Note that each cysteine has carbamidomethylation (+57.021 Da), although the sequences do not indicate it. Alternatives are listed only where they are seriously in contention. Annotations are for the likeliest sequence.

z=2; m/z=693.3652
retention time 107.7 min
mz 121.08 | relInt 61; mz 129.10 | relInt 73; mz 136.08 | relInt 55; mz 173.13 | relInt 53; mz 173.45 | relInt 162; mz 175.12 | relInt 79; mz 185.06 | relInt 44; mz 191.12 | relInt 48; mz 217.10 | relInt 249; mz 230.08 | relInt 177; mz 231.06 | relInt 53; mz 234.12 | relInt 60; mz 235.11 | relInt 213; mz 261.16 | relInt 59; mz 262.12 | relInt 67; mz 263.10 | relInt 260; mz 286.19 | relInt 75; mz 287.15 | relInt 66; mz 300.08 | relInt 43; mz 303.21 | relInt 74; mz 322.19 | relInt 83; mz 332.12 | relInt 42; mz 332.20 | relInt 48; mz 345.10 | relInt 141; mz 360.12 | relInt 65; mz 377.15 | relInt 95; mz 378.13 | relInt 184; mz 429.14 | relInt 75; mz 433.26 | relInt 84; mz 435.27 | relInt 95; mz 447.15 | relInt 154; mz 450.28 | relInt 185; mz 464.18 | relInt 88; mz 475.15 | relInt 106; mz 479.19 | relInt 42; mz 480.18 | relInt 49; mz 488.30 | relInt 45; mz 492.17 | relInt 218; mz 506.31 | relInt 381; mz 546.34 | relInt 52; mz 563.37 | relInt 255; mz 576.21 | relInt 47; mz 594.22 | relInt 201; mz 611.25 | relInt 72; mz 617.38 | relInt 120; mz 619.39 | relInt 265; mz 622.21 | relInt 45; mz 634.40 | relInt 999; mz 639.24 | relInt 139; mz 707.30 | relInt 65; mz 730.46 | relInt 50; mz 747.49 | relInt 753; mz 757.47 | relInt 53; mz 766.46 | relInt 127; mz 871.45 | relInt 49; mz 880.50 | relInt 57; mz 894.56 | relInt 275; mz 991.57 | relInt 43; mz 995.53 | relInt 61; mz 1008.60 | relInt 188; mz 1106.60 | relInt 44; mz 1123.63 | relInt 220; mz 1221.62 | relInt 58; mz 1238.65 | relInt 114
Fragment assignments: 129.10 (y1-H2O), 230.08 (int. DN), 231.06 (int. DD), 234.12 (int. NF-CO), 235.11 (a2), 261.16 (int. FI), 262.12 (int. NF), 263.10 (b2), 286.19 (y2-NH3), 303.21 (y2), 332.20 (int. FIA), 345.10 (int. DDN), 360.12 (b3-H2O), 377.15 (int. DNF), 378.13 (b3), 433.26 (y3-NH3), 450.28 (y3), 464.18 (a4), 475.15 (b4-NH3), 488.30 (int. ALFR), 492.17 (b4), 546.34 (y4-NH3), 563.37 (y4), 611.25 (a5), 617.38 (y5-NH3), 622.21 (b5-NH3), 634.40 (y5), 639.24 (b5), 730.46 (y6-NH3), 747.49 (y6), 894.56 (y7), 991.57 (y8-NH3), 1008.60 (y8), 1106.60 (y9-NH3), 1123.63 (y9), 1238.65 (y10)
Rank 1: FDDNFIALFRK
Reliability: firm
Calculated monoisotopic mass: 1384.7139 Da; Protein: D-galactose/methyl-galactoside binding periplasmic protein MglB (mglB, D5RD12); Protein's organism: Fusobacterium nucleatum; Stretches of unproven order: R10-K11

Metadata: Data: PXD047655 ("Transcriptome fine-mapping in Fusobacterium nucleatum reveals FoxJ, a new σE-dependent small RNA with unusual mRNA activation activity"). Organism of origin: Fusobacterium nucleatum subsp. nucleatum ATCC 23726. Conditions of this sample: strain: ATCC 23726; material: cells; genome: NZ_CP028109.1. The protein sample was treated with trypsin for digestion. Instrument used: Orbitrap Fusion. Fragmentation used: HCD.